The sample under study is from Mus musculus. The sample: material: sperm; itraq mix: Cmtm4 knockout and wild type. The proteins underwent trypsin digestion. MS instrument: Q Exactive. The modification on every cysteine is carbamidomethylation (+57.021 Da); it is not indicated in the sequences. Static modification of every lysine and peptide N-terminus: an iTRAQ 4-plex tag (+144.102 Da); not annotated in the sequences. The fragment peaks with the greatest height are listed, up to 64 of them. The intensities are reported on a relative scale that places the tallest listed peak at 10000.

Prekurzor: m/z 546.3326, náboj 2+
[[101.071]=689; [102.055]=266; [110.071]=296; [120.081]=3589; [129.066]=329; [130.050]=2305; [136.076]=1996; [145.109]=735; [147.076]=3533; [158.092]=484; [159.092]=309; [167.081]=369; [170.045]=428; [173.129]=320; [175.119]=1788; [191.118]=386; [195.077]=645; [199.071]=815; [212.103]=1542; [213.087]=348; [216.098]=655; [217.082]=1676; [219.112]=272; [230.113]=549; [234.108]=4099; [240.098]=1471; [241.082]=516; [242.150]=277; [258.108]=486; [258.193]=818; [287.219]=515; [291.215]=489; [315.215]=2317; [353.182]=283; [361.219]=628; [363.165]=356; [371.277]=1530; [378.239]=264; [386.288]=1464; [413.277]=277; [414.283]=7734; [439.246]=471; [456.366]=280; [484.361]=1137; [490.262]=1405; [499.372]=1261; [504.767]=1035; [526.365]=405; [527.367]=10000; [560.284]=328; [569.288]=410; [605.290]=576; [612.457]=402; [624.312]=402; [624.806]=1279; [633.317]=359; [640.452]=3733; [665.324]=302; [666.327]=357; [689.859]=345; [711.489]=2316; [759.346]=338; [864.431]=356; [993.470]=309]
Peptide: GLVLIAFSQ
Estimated probability: 98%
Modifications: only the fixed ones
Chemical formula: C49[13C]3H86N11[15N]O13
Calculated mass: 1090.6508 Da
Precursor mass error: -0.2 ppm
Explained intensity: 64%
Bonds covered: 7 of 8
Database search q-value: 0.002
Measured neutral mass: 1090.651 Da
Peak identities: 147.08 -> y1; 234.11 -> y2; 315.22 -> b2; 414.28 -> b3; 527.37 -> b4; 640.45 -> b5; 711.49 -> b6; 129.07 -> y1-H2O; 130.05 -> y1-NH3; 216.10 -> y2-H2O; 217.08 -> y2-NH3; 363.17 -> y3-H2O; 287.22 -> a2; 386.29 -> a3; 499.37 -> a4; 612.46 -> a5; 191.12 -> internal-AF-CO; 219.11 -> internal-AF; 101.07 -> imm Q; 120.08 -> imm F; 145.11 -> cleaved tag